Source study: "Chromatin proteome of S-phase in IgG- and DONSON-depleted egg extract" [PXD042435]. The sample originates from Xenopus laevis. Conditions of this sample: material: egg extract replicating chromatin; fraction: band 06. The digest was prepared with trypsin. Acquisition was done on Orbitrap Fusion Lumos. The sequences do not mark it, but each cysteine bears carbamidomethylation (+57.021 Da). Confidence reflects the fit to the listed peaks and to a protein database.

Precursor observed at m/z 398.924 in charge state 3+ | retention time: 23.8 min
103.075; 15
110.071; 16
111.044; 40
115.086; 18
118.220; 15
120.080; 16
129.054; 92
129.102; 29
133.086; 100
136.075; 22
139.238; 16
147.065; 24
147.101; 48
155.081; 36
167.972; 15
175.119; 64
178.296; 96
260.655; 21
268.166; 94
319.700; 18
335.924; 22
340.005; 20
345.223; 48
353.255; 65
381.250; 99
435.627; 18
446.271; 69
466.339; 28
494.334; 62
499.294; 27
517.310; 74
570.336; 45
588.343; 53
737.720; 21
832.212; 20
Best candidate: IPGIIIAATAVR - secure, 99%
Modifications: none
Explained intensity: 52%
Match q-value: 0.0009
Residues the ladder does not order: I1-G3, A10-V11
Fragment annotation:
155.081: internal-PG
175.119: y1
268.166: b3
345.223: y3
353.255: a4
381.250: b4
446.271: y4
466.339: a5
494.334: b5
499.294: y5-H2O
517.310: y5
570.336: y6-H2O
588.343: y6